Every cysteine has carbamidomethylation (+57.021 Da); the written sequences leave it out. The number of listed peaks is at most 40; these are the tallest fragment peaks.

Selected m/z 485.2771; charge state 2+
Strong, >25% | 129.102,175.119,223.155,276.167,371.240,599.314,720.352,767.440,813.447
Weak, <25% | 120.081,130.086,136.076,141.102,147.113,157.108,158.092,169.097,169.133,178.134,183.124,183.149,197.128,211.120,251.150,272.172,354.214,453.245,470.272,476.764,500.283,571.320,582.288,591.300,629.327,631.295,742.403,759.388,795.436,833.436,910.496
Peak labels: 175.119 is y(1), 371.240 is y(3), 500.283 is y(4), 629.327 is y(5), 742.403 is y(6), 813.447 is y(7), 470.272 is b(4), 599.314 is b(5), 795.436 is b(7), 157.108 is y(1)-18, 158.092 is y(1)-17, 354.214 is y(3)-17, 211.120 is b(2)-17, 453.245 is b(4)-17, 582.288 is b(5)-17, 571.320 is a(5), 767.440 is a(7), 476.764 is p-17^2, 169.133 is int PV-28, 197.128 is int PV
Matches: {"RAIEEPVR": "99%"}
Precursor error: -0.7 ppm | Intensity explained: 60% | Cleavages seen: 6 of 7 | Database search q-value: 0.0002 | Measured neutral mass: 968.540 Da | Stretches of unproven order: P6-V7

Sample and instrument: Digestion: trypsin. Instrument = Q Exactive HF; fragmentation = HCD.